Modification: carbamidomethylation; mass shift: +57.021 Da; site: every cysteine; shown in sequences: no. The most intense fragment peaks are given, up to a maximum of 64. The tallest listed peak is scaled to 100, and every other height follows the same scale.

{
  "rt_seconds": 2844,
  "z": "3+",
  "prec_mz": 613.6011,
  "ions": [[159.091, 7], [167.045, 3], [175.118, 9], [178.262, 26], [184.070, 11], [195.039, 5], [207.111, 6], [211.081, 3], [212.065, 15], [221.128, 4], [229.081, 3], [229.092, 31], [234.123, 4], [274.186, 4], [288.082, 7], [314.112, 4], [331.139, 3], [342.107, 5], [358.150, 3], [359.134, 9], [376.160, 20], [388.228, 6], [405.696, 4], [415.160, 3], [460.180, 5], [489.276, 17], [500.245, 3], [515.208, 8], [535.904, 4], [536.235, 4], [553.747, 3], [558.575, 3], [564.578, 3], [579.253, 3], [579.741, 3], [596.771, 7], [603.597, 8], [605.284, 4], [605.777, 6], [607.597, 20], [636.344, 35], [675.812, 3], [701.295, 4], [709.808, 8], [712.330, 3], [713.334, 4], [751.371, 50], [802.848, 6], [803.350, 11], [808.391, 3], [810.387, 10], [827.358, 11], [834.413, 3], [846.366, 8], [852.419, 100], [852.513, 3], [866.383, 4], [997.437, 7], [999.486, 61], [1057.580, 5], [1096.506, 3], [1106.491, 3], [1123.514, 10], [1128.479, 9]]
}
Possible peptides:
1) FSWGAEGQKPGFGYGGR + a calcium ion in place of two protons (+37.947 Da) (site open) - low, 40%
Peak labels: immonium W at 159.091, y1 at 175.118, a2 at 207.111, y8^2 at 405.696, b9^2 at 515.208, y16^3 at 564.578, p-H2O^3 at 607.597, y14-NH3^2 at 701.295, y14^2 at 709.808, y7 at 713.334, y15^2 at 802.848, y15^2 M+1 at 803.350, y8 at 810.387, y16^2 at 846.366

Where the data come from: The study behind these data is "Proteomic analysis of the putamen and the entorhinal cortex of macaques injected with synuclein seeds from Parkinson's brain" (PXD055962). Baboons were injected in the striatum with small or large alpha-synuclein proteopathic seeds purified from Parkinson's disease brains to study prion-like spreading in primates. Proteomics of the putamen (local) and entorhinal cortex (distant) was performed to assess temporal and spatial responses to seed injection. The peptides result from digestion with trypsin. Fragmentation by HCD; spectra measured on Orbitrap Fusion Lumos.